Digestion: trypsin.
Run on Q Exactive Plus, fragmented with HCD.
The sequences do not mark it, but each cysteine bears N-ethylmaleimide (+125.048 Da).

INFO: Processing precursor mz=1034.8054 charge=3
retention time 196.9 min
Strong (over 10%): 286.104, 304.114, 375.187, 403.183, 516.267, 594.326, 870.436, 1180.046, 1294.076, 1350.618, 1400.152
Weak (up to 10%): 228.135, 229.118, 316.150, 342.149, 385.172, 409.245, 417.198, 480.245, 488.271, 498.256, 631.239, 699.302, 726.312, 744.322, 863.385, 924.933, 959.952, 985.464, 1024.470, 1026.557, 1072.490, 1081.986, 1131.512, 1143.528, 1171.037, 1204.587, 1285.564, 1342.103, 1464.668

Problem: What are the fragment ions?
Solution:
int(EV) 229.12
b3-H2O 286.10
b3 304.11
int(SEV) 316.15
int(LC) 342.15
a4 375.19
b4-H2O 385.17
b4 403.18
y3 409.25
a5 488.27
b5-H2O 498.26
b5 516.27
y5 594.33
b6-H2O 726.31
b6 744.32
y7 870.44
y17 2+ 959.95
y8 985.46
y18 2+ 1024.47
y9 1072.49
y19 2+ 1081.99
y20 2+ 1131.51
y10 1143.53
y21-H2O 2+ 1171.04
y21 2+ 1180.05
y22-NH3 2+ 1285.56
y22 2+ 1294.08
y23-NH3 2+ 1342.10
y23 2+ 1350.62
y24 2+ 1400.15
y25 2+ 1464.67

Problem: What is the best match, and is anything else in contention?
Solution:
1. SSEVLCPVDEAGRFTNEASDFEGQYVK (99%)

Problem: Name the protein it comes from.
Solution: Isoleucine--tRNA ligase, cytoplasmic (IleRS, Q8MSW0), residues 354 to 380.

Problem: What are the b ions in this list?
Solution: b3, b4, b5 and b6.